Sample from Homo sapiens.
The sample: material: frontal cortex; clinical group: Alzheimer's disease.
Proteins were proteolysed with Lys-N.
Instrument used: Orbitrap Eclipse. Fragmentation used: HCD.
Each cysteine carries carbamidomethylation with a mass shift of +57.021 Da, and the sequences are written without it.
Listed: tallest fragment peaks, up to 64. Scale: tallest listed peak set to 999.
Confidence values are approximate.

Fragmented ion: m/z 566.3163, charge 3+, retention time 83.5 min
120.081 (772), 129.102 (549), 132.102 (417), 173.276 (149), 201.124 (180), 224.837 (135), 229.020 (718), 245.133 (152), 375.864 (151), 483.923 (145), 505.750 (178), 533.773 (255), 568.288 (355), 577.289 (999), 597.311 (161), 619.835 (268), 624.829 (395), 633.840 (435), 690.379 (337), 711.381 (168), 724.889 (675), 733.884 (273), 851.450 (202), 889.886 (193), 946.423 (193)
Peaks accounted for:
132.102,y1
533.773,b9++
577.289,b10++
633.840,b11++
690.379,b12++
733.884,b13++
568.288,b10-H2O++
624.829,b11-H2O++
724.889,b13-H2O++
201.124,internal SI
120.081,Imm-F
Potential peptides:
1) KGDVREPFHSILSVL [high, 90%]
Modifications: none; Calculated monoisotopic mass: 1695.9308 Da; Precursor error: -2.2 ppm; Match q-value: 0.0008; Source protein: NAD(P)H-hydrate epimerase (NAXE, Q8NCW5); Location: 193-207; Organism: Homo sapiens; Measured neutral mass: 1695.927 Da; Stretches of unproven order: K1-H9